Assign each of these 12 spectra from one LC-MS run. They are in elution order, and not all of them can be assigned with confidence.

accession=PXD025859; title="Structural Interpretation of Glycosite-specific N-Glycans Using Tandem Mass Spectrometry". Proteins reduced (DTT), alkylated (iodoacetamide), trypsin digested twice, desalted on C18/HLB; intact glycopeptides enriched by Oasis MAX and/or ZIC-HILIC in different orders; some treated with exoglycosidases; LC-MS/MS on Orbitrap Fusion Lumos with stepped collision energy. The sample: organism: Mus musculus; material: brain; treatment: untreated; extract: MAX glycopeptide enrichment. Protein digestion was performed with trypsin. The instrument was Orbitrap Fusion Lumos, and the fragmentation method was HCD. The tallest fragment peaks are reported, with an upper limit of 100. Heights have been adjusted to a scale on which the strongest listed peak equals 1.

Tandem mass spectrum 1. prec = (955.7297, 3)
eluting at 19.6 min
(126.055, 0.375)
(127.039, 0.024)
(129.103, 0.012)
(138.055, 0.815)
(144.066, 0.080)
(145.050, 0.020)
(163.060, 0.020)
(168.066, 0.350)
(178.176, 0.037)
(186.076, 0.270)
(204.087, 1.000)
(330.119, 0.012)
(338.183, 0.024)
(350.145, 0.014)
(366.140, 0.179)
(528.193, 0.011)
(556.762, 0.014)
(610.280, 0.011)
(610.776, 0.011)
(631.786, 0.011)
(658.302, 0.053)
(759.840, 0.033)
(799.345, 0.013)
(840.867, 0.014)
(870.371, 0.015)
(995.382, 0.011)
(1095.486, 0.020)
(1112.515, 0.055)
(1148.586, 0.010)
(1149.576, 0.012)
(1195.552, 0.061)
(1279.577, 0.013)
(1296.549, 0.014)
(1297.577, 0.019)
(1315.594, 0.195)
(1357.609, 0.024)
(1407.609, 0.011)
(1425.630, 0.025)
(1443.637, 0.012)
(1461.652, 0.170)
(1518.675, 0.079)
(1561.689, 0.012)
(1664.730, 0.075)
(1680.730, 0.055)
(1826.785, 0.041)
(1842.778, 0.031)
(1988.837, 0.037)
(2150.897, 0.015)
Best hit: KNASNMEYR with an N-glycan of about 1753 Da, composition not settled
Reliability: 90%
Not ruled out: none in contention
Peak labels:
- oxonium HexNAc fragment, 138.06
- oxonium HexNAc fragment, 144.07
- oxonium HexNAc-2H2O, 168.07
- oxonium HexNAc-H2O, 186.08
- oxonium HexNAc, 204.09
- y2, 338.18
- oxonium HexHexNAc, 366.14
- oxonium Hex2HexNAc, 528.19
- Y0 2+, 556.76
- Y1 2+, 658.30
- Y2 2+, 759.84
- y6, 799.35
- Y3 2+, 840.87
- y7, 870.37
- Y0, 1112.52
- Y1, 1315.59
- Y1+Fuc, 1461.65
- Y2, 1518.68
- Y2+Fuc, 1664.73
- Y3, 1680.73
- Y4, 1842.78

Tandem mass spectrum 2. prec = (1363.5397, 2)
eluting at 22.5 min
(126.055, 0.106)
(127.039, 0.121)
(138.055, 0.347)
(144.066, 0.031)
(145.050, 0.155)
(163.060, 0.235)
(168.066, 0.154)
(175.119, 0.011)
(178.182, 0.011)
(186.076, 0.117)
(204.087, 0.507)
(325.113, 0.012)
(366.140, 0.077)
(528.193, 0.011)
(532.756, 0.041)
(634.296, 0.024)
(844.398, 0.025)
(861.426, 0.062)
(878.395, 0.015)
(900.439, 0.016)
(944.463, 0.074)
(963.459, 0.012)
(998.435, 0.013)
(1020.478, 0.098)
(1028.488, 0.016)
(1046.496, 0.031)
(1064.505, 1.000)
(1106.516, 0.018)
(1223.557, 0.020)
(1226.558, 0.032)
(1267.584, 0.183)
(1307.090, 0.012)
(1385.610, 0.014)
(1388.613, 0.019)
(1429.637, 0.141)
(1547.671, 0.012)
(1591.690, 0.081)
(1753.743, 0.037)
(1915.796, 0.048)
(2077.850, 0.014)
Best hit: no reliable match

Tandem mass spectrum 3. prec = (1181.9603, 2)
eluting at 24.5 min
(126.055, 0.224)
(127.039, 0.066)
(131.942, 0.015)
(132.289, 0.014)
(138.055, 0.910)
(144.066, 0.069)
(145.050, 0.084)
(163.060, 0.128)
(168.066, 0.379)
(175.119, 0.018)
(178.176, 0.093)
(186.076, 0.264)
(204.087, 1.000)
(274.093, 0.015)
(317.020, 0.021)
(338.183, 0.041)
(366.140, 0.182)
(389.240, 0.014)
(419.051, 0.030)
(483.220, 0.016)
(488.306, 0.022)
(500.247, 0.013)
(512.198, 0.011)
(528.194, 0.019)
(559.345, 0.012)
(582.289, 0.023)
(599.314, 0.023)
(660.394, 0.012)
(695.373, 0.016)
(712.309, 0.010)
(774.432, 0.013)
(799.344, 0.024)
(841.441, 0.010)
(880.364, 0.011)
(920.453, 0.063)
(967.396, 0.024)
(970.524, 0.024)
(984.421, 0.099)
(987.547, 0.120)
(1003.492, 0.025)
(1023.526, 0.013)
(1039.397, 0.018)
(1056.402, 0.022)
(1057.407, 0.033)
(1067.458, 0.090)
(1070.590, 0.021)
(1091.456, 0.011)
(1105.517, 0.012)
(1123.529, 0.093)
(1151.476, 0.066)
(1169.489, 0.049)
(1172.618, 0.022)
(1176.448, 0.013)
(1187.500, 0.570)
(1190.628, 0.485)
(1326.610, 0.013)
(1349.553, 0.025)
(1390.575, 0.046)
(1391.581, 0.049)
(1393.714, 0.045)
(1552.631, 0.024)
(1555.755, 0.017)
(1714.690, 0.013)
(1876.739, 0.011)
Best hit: NASNMEYR, glycosylated (about 1378 Da of glycan, composition uncertain)
Reliability: 90%
Not ruled out: none in contention
Peak labels:
- oxonium HexNAc fragment, 138.06
- oxonium HexNAc fragment, 144.07
- oxonium HexNAc-2H2O, 168.07
- y1, 175.12
- oxonium HexNAc-H2O, 186.08
- oxonium HexNAc, 204.09
- y2, 338.18
- oxonium HexHexNAc, 366.14
- oxonium Hex2HexNAc, 528.19
- y5, 712.31
- y6, 799.34
- Y0, 984.42
- Y1, 1187.50
- Y2, 1390.58
- Y2 iso1, 1391.58
- Y3, 1552.63
- Y4, 1714.69
- Y5, 1876.74

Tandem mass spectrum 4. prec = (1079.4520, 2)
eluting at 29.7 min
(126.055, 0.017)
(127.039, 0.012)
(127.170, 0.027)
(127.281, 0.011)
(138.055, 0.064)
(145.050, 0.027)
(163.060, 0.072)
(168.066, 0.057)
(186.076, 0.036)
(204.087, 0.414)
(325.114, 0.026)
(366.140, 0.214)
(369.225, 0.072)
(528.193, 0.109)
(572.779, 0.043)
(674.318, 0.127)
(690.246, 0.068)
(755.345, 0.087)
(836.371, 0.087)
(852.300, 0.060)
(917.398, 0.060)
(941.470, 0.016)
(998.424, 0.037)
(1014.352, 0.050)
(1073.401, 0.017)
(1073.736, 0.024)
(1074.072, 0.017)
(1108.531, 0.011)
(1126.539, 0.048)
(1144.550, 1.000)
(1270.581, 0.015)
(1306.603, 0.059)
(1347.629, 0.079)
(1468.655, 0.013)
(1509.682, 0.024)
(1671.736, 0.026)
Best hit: unidentified

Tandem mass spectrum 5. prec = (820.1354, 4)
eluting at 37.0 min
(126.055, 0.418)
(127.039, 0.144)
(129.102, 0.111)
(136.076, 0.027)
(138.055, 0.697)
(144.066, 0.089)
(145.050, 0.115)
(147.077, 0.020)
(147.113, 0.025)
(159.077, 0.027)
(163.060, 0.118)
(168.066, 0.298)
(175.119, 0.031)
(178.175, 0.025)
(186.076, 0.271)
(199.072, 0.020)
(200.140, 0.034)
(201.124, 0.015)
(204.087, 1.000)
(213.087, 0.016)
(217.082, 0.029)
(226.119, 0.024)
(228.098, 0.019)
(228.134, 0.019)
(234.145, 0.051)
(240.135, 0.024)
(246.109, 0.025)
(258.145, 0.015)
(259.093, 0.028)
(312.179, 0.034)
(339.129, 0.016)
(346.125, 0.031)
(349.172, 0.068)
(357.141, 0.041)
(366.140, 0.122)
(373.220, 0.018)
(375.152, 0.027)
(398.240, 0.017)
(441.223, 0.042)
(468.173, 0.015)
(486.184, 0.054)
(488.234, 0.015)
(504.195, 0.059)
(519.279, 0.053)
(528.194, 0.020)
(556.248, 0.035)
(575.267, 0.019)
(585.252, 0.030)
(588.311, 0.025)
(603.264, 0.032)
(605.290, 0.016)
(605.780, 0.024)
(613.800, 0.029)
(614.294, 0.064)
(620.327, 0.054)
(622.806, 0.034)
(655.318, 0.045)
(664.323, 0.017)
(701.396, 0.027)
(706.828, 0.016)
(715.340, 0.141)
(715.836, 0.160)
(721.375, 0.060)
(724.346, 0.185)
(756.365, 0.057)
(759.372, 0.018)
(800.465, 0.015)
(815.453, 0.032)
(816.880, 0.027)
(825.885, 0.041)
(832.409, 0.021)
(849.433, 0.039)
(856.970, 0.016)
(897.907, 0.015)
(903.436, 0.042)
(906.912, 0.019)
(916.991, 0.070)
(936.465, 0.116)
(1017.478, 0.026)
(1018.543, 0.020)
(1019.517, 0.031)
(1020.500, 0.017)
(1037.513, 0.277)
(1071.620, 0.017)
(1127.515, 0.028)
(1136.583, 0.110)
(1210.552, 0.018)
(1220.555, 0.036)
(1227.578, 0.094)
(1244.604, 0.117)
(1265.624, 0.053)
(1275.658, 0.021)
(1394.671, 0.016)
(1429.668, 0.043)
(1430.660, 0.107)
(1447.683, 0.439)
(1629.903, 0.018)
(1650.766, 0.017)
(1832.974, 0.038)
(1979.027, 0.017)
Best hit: GKAN(HexNAc5Hex3Fuc1)STGTLVITNPTR
Reliability: 90%
Not ruled out: none in contention
Share of listed intensity explained: 39%; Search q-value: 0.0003; Source protein: Contactin-1 (Cntn1, P12960)
Peak labels:
- oxonium HexNAc fragment, 138.06
- oxonium HexNAc fragment, 144.07
- oxonium HexNAc-2H2O, 168.07
- y1, 175.12
- oxonium HexNAc-H2O, 186.08
- oxonium HexNAc, 204.09
- int(STG-H2O), 228.10
- b3-NH3, 240.14
- int(STG), 246.11
- oxonium HexHexNAc, 366.14
- y3, 373.22
- oxonium Hex2HexNAc, 528.19
- y5, 588.31
- y6, 701.40
- y7, 800.47
- Y0 2+, 815.45
- Y1 2+, 916.99
- y10, 1071.62
- Y0, 1629.90
- Y1, 1832.97
- Y1+Fuc, 1979.03

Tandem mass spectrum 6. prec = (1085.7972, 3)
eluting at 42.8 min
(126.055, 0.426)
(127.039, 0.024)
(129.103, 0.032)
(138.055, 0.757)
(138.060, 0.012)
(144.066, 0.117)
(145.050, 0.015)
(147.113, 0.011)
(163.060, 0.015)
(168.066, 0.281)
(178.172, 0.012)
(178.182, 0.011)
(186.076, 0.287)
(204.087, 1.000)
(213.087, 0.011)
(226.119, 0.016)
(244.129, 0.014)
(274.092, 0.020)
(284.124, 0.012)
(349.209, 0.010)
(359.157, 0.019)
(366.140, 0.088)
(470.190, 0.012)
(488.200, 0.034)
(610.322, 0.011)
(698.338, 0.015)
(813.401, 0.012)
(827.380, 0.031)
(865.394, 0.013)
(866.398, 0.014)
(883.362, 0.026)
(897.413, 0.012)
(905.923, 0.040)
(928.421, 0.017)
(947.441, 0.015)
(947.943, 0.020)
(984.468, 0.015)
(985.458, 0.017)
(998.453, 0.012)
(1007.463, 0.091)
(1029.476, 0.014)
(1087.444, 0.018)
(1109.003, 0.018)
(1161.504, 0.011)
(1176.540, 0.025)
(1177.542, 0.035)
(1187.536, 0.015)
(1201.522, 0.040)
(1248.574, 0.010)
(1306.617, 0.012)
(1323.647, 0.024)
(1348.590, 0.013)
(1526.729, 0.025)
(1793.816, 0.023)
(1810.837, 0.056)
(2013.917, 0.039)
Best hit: KDDEPLETTGDFNTTK plus an N-glycan near 1445 Da; its composition is open
Reliability: 90%
Not ruled out: none in contention
Peak labels:
- y1-H2O, 129.10
- oxonium HexNAc fragment, 138.06
- oxonium HexNAc fragment, 144.07
- y1, 147.11
- oxonium HexNAc-2H2O, 168.07
- oxonium HexNAc-H2O, 186.08
- oxonium HexNAc, 204.09
- b2-H2O, 226.12
- b2, 244.13
- b5-H2O 2+, 284.12
- y3, 349.21
- b3, 359.16
- oxonium HexHexNAc, 366.14
- b4-H2O, 470.19
- b4, 488.20
- y5, 610.32
- b6, 698.34
- b7, 827.38
- y8-NH3, 866.40
- Y0 2+, 905.92
- b8, 928.42
- y9, 984.47
- Y1 2+, 1007.46
- b9, 1029.48
- Y2 2+, 1109.00
- b11, 1201.52
- y12-NH3, 1306.62
- y12, 1323.65
- b12, 1348.59
- Y0, 1810.84
- Y1, 2013.92

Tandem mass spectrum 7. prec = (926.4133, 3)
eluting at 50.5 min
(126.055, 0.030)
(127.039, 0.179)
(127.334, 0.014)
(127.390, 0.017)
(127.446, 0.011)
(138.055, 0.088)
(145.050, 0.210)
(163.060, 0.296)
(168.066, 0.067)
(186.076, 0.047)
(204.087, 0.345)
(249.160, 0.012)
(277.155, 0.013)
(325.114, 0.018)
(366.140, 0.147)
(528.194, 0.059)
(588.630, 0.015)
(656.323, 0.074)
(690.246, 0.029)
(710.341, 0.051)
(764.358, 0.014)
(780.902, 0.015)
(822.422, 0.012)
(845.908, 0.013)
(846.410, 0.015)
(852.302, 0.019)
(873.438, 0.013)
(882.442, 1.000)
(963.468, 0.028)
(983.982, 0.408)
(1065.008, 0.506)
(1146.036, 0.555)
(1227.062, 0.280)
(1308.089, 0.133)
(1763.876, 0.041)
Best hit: no peptide assigned

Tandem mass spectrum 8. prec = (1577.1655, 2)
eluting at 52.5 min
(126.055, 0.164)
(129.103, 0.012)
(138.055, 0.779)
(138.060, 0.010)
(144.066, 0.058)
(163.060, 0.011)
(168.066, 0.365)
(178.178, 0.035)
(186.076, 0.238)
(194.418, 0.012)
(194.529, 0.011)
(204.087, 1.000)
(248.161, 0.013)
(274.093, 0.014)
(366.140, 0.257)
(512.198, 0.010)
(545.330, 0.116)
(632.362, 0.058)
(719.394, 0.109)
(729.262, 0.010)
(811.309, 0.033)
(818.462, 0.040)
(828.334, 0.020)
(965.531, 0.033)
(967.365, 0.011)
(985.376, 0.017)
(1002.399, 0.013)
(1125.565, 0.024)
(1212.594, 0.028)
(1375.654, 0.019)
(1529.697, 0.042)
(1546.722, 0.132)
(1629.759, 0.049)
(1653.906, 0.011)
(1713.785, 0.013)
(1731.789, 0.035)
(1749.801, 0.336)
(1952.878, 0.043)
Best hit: GN(HexNAc4Hex4Fuc1)YSC(cam)FVSSPSITK
Reliability: 90%
Not ruled out: none in contention
Share of listed intensity explained: 90%; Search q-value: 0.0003
Peak labels:
- y1-H2O, 129.10
- oxonium HexNAc fragment, 138.06
- oxonium HexNAc fragment, 144.07
- oxonium HexNAc-2H2O, 168.07
- oxonium HexNAc-H2O, 186.08
- oxonium HexNAc, 204.09
- y2, 248.16
- oxonium HexHexNAc, 366.14
- oxonium HexHexNAcFuc, 512.20
- y5, 545.33
- y6, 632.36
- y7, 719.39
- b6, 729.26
- b7-NH3, 811.31
- y8, 818.46
- b7, 828.33
- y9, 965.53
- b9-NH3, 985.38
- b9, 1002.40
- y10, 1125.57
- y11, 1212.59
- y12, 1375.65
- Y0, 1546.72
- Y1, 1749.80
- Y2, 1952.88

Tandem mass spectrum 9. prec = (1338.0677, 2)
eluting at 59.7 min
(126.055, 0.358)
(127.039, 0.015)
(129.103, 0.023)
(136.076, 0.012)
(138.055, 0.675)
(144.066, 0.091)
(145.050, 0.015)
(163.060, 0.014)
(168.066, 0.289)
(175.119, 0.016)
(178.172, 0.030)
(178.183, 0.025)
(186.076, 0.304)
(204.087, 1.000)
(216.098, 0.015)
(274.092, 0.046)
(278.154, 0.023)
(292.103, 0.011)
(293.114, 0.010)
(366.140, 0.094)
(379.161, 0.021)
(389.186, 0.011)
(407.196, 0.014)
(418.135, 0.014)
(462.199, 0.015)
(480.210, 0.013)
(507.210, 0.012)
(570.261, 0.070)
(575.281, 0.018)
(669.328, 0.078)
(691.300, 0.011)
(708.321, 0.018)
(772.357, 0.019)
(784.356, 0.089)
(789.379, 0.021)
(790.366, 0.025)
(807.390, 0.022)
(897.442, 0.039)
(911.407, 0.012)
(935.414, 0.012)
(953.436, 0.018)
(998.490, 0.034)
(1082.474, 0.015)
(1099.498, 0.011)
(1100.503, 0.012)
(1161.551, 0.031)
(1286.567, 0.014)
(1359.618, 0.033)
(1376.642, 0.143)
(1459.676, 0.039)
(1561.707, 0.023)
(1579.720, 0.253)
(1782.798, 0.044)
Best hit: TNYTIDVYEMK plus an N-glycan near 1298 Da; its composition is open
Reliability: 90%
Not ruled out: none in contention
Peak labels:
- y1-H2O, 129.10
- imm Y, 136.08
- oxonium HexNAc fragment, 138.06
- oxonium HexNAc fragment, 144.07
- oxonium HexNAc-2H2O, 168.07
- oxonium HexNAc-H2O, 186.08
- oxonium HexNAc, 204.09
- b2, 216.10
- y2, 278.15
- int(YE), 293.11
- oxonium HexHexNAc, 366.14
- b3, 379.16
- y3-H2O, 389.19
- y3, 407.20
- b4-H2O, 462.20
- b4, 480.21
- int(DVYE), 507.21
- y4, 570.26
- b5-H2O, 575.28
- y5, 669.33
- b6-NH3, 691.30
- b6, 708.32
- y6, 784.36
- b7-H2O, 789.38
- b7-NH3, 790.37
- b7, 807.39
- y7, 897.44
- b8-NH3, 953.44
- y8, 998.49
- b9-NH3, 1082.47
- b9, 1099.50
- b9 iso1, 1100.50
- y9, 1161.55
- Y0, 1376.64
- Y1, 1579.72
- Y2, 1782.80

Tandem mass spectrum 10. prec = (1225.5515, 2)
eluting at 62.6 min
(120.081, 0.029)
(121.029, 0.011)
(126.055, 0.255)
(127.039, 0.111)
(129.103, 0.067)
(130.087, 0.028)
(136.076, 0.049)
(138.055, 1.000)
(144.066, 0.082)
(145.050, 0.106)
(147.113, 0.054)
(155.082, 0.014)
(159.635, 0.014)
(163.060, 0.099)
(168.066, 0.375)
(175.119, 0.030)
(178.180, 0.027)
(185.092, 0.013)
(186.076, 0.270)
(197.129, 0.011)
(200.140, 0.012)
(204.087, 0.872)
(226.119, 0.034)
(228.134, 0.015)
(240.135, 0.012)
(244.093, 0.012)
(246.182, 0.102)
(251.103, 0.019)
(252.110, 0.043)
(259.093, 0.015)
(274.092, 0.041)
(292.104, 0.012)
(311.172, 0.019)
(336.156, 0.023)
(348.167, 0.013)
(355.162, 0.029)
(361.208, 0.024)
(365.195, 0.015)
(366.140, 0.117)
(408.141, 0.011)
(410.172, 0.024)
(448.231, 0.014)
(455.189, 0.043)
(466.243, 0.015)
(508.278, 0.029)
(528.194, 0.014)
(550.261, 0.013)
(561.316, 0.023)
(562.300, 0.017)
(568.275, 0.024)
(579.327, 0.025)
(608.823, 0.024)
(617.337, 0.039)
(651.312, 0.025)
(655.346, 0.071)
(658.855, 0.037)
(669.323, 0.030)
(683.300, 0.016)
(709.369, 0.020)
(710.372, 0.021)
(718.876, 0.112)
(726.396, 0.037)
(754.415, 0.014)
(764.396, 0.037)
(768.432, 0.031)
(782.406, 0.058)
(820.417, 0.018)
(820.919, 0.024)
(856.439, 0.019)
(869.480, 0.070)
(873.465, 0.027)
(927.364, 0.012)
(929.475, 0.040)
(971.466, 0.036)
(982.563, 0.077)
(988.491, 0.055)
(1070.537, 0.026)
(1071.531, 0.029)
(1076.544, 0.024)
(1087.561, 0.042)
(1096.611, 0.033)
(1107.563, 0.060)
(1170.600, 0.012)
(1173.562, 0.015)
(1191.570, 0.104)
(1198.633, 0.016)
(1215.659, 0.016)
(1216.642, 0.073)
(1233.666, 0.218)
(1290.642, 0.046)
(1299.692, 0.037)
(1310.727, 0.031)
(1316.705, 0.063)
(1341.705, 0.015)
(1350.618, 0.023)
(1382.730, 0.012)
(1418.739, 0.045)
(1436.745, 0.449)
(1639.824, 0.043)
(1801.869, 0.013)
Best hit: HNLTIFFDVK with an N-glycan of about 1216 Da, composition not settled
Reliability: 90%
Not ruled out: none in contention
Peak labels:
- imm F, 120.08
- y1-H2O, 129.10
- y1-NH3, 130.09
- oxonium HexNAc fragment, 138.06
- oxonium HexNAc fragment, 144.07
- y1, 147.11
- oxonium HexNAc-2H2O, 168.07
- oxonium HexNAc-H2O, 186.08
- int(NL-CO), 200.14
- oxonium HexNAc, 204.09
- int(NL), 228.13
- y2, 246.18
- b2, 252.11
- b3-NH3, 348.17
- y3, 361.21
- b3, 365.20
- oxonium HexHexNAc, 366.14
- int(FFD), 410.17
- b4-H2O, 448.23
- b4, 466.24
- y4, 508.28
- oxonium Hex2HexNAc, 528.19
- b5-H2O, 561.32
- b5-NH3, 562.30
- b5, 579.33
- Y0 2+, 617.34
- y5, 655.35
- b6-NH3, 709.37
- Y1 2+, 718.88
- b6, 726.40
- y6, 768.43
- Y2 2+, 820.42
- Y2 2+ iso1, 820.92
- b7-NH3, 856.44
- y7, 869.48
- b7, 873.47
- b8-NH3, 971.47
- y8, 982.56
- b8, 988.49
- b9-NH3, 1070.54
- b9-NH3 iso1, 1071.53
- b9, 1087.56
- y9, 1096.61
- Y0, 1233.67
- Y1, 1436.75
- Y2, 1639.82
- Y3, 1801.87

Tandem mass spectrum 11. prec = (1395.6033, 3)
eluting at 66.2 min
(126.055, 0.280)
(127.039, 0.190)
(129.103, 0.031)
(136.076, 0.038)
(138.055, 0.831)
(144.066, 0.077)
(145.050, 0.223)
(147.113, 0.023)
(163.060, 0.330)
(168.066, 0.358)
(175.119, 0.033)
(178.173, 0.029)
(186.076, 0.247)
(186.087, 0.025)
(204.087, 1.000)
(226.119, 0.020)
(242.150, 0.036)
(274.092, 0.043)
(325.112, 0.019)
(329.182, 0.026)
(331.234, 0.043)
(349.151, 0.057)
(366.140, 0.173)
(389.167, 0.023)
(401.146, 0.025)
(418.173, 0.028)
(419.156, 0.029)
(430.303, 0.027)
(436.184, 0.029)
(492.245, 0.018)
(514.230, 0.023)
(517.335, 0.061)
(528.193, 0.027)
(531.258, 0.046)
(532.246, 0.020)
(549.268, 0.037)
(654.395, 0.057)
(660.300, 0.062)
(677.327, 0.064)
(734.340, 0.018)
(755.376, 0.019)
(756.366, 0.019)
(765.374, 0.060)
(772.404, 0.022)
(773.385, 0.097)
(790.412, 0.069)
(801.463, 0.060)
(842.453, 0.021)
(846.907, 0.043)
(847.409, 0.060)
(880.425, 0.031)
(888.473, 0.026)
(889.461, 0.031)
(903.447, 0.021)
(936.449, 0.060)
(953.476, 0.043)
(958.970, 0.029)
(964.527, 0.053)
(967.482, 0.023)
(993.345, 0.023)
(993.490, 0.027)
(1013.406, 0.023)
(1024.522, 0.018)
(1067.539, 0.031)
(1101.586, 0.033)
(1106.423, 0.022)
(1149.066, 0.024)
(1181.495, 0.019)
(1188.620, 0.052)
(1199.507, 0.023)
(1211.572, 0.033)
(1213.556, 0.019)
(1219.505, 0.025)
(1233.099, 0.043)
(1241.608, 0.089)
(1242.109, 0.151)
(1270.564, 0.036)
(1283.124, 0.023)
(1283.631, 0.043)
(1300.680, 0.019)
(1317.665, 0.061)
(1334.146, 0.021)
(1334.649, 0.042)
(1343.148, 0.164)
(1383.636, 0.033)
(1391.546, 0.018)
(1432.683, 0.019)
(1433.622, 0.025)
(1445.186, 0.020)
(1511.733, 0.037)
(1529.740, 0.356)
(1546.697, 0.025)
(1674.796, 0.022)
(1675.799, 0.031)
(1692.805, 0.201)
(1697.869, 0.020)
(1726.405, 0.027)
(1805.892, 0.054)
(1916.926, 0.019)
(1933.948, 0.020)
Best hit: AN(HexNAc2Hex8)YSLQIYPDESHYFHSVALK
Reliability: 90%
Not ruled out: none in contention
Share of listed intensity explained: 73%; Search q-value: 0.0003; Source protein: A-type potassium channel modulatory protein DPP6 (Dpp6, Q9Z218)
Peak labels:
- y1-H2O, 129.10
- imm Y, 136.08
- oxonium HexNAc fragment, 138.06
- oxonium HexNAc fragment, 144.07
- y1, 147.11
- oxonium HexNAc-2H2O, 168.07
- oxonium HexNAc-H2O, 186.08
- b2, 186.09
- oxonium HexNAc, 204.09
- int(LQ), 242.15
- int(SLQ), 329.18
- y3, 331.23
- b3, 349.15
- oxonium HexHexNAc, 366.14
- b4-H2O, 418.17
- b4-NH3, 419.16
- y4, 430.30
- b4, 436.18
- int(YSLQ), 492.25
- y5, 517.34
- oxonium Hex2HexNAc, 528.19
- b5-H2O, 531.26
- b5-NH3, 532.25
- b5, 549.27
- y6, 654.40
- b6-NH3, 660.30
- b6, 677.33
- y13-H2O 2+, 756.37
- y13 2+, 765.37
- b7-H2O, 772.40
- b7-NH3, 773.39
- b7, 790.41
- y7, 801.46
- y14 2+, 846.91
- y14 2+ iso1, 847.41
- y15 2+, 903.45
- b8-NH3, 936.45
- b8, 953.48
- y16-NH3 2+, 958.97
- y8, 964.53
- y16 2+, 967.48
- y18 2+, 1067.54
- y9, 1101.59
- y19 2+, 1149.07
- y10, 1188.62
- Y0 2+, 1241.61
- Y0 2+ iso1, 1242.11
- y11, 1317.67
- Y1 2+, 1343.15
- y12, 1432.68
- y13-H2O, 1511.73
- y13, 1529.74
- y14-H2O, 1674.80
- y14-H2O iso1, 1675.80
- y14, 1692.81
- y15, 1805.89
- y16-NH3, 1916.93
- y16, 1933.95

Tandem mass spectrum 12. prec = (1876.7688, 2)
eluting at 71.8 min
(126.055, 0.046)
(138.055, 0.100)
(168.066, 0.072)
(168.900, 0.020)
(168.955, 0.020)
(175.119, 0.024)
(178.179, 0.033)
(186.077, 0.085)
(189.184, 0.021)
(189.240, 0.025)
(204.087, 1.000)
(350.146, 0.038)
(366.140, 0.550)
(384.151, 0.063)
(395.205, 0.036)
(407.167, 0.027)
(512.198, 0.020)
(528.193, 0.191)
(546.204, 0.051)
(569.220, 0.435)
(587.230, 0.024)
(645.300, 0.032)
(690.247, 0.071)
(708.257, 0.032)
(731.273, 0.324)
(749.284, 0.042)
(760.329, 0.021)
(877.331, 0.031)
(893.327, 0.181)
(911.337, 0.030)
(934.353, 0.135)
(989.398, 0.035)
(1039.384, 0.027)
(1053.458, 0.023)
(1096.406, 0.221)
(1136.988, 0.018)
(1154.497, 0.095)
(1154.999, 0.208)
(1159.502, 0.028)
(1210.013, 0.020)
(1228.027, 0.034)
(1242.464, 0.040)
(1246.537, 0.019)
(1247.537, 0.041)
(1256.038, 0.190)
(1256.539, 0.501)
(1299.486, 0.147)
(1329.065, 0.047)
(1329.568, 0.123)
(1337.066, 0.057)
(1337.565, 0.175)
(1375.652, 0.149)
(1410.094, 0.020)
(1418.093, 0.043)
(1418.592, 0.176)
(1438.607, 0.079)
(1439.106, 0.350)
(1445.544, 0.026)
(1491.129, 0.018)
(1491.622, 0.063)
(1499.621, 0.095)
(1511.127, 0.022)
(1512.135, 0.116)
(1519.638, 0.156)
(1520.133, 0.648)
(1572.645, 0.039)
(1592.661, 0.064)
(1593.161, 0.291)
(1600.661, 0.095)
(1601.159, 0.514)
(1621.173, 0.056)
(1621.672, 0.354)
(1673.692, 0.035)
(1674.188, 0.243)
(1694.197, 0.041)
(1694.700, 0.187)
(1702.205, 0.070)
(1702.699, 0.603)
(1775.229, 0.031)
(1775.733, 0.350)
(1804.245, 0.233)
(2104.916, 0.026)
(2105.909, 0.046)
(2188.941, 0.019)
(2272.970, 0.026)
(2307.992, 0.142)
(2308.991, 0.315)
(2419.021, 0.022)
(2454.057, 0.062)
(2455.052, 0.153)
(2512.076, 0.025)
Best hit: LDWLGN(HexNAc5Hex3Fuc1)C(cam)SGLNDDSYGYR
Reliability: 90%
Not ruled out: none in contention
Share of listed intensity explained: 37%; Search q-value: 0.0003; Source protein: Sodium/potassium-transporting ATPase subunit beta-1 (Atp1b1, P14094)
Peak labels:
- oxonium HexNAc fragment, 138.06
- oxonium HexNAc-2H2O, 168.07
- y1, 175.12
- oxonium HexNAc-H2O, 186.08
- oxonium HexNAc, 204.09
- oxonium HexHexNAc, 366.14
- y3, 395.21
- oxonium HexHexNAcFuc, 512.20
- oxonium Hex2HexNAc, 528.19
- y5, 645.30
- y6, 760.33
- y8, 989.40
- Y1 2+, 1154.50
- Y1 2+ iso1, 1155.00
- y10, 1159.50
- y11, 1246.54
- Y2 2+, 1256.04
- Y2 2+ iso1, 1256.54
- Y2+Fuc 2+, 1329.07
- Y2+Fuc 2+ iso1, 1329.57
- Y3 2+, 1337.07
- Y3 2+ iso1, 1337.57
- Y4 2+, 1418.09
- y15-NH3, 1673.69
- Y0, 2104.92
- Y0 iso1, 2105.91
- Y1, 2307.99
- Y1 iso1, 2308.99
- Y1+Fuc, 2454.06
- Y1+Fuc iso1, 2455.05